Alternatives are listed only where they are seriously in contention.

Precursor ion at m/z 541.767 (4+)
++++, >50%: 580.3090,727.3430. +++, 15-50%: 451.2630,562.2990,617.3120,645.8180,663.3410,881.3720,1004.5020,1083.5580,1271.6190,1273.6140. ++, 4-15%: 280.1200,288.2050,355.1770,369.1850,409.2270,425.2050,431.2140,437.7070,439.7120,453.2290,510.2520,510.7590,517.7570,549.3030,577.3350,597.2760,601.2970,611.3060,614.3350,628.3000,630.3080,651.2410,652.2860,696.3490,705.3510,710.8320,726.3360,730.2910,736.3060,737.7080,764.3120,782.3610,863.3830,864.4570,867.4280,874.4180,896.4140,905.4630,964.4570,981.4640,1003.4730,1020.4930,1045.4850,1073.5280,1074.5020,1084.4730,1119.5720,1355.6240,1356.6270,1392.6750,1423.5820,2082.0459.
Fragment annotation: 580.3090 = y_4, 727.3430 = y_5, 645.8180 = b_11²⁺, 451.2630 = y_3, 1273.6140 = b_11-NH3, 617.3120 = b_10²⁺, 562.2990 = y_4-H2O, 510.7590 = b_8²⁺, 1020.4930 = b_8, 437.7070 = y_6²⁺, 874.4180 = y_6, 1119.5720 = b_9, 288.2050 = y_2, 710.8320 = b_12-NH3²⁺, 905.4630 = b_7, 355.1770 = y_5-H2O²⁺, 1003.4730 = b_8-NH3, 1045.4850 = y_8, 549.3030 = b_4
Top candidate: KKEYLNEDVNGFM(ox)EYLR (0.99)
Chemical formula: C96H146N24O31S | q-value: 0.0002 | Taxon: Homo sapiens | Observed mass: 2163.039 Da

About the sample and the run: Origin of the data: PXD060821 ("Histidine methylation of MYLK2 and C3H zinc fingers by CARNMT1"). Species in the dataset: Caenorhabditis elegans and Homo sapiens. Recorded for this sample: strain: Flp-In T-REx 293 (HEK293-derived). Digestion was done with trypsin. MS/MS acquired on timsTOF Pro.